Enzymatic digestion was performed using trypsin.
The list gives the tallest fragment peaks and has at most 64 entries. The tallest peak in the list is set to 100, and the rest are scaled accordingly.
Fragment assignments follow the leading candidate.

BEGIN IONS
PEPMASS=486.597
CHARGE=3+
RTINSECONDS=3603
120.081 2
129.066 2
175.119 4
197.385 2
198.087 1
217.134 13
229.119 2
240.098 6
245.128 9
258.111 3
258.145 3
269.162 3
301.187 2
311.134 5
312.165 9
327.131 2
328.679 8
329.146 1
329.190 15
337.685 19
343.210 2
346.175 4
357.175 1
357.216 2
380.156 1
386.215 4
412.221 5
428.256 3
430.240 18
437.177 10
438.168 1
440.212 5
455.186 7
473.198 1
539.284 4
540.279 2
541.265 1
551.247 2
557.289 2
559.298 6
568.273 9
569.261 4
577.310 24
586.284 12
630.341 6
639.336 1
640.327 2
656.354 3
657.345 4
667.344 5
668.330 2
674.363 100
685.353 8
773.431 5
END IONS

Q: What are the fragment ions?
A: y1 +R 175.119; y3 +PG 329.190; y4 +T 430.240; y5 +F 577.310; y6 +P 674.363; y6++ 337.685; y7 +V 773.431; b2 +EQ 258.111; b3 +A 329.146; b5 +SG 473.198; b6 +L 586.284; b7 +V 685.353; y3-NH3 312.165; y5-H2O 559.298; y6-H2O 656.354; y6-H2O++ 328.679; b2-H2O 240.098; b3-H2O 311.134; b5-H2O 455.186; b6-H2O 568.273; b6-NH3 569.261; b7-H2O 667.344; b7-NH3 668.330; int(PF-CO) 217.134; int(PF) 245.128; int(SGL) 258.145; int(PFT) 346.175; int(SGLV) 357.216; Imm-F 120.081

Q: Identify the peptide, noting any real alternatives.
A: EQASGLVVPFTPGR - 99%

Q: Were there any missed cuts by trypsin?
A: No, none.

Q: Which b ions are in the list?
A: b2, b3, b5, b6 and b7.

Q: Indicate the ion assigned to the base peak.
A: m/z 674.363, ion y6, the last 6 residues (PFTPGR), charge 1+.